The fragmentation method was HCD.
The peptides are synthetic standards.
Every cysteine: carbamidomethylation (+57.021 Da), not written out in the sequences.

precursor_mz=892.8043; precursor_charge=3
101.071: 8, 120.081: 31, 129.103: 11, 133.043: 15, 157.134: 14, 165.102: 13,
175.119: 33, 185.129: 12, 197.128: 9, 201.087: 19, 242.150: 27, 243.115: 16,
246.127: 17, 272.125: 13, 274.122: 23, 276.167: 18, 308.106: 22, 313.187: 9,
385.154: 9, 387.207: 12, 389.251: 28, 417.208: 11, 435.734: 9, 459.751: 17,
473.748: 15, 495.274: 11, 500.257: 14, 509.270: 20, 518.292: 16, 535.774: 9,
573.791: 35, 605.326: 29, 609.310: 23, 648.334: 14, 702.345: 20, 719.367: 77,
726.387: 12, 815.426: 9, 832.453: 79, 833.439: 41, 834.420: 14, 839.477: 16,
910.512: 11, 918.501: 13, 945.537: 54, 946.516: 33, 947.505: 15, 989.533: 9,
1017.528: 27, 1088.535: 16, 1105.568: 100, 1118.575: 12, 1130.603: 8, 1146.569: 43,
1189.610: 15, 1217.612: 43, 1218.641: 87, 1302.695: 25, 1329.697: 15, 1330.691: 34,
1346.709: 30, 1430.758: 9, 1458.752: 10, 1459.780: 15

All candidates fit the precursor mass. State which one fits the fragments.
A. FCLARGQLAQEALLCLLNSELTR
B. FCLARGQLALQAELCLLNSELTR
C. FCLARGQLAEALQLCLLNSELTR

It is C, FCLARGQLAEALQLCLLNSELTR. Matched fragment ions of the b and y series: 17 for A, 19 for B and 24 for C.

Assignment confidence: very high
Annotation:
- y1, 175.119
- y2, 276.167
- y3, 389.251
- y4, 518.292
- y5, 605.326
- y6, 719.367
- y7, 832.453
- y8, 945.537
- y9, 1105.568
- y10, 1218.641
- y11, 1346.709
- y12, 1459.780
- b2, 308.106
- b5, 648.334
- b7^2, 417.208
- b8^2, 473.748
- b9, 1017.528
- b9^2, 509.270
- b10, 1146.569
- b10^2, 573.791
- b11, 1217.612
- b11^2, 609.310
- b12, 1330.691
- b13, 1458.752
- y6-17, 702.345
- y7-17, 815.426
- y9-17, 1088.535
- y11-17, 1329.697
- a9, 989.533
- a10, 1118.575
- a11, 1189.610
- a12, 1302.695
- a13, 1430.758
- internal-LA-28, 157.134
- internal-LA, 185.129
- internal-AE, 201.087
- internal-QL, 242.150
- internal-CL-28, 246.127
- internal-AEA, 272.125
- internal-CL, 274.122
- internal-QLA, 313.187
- internal-LCL, 387.207
- imm. Q, 101.071
- imm. F, 120.081
- imm. C(cam), 133.043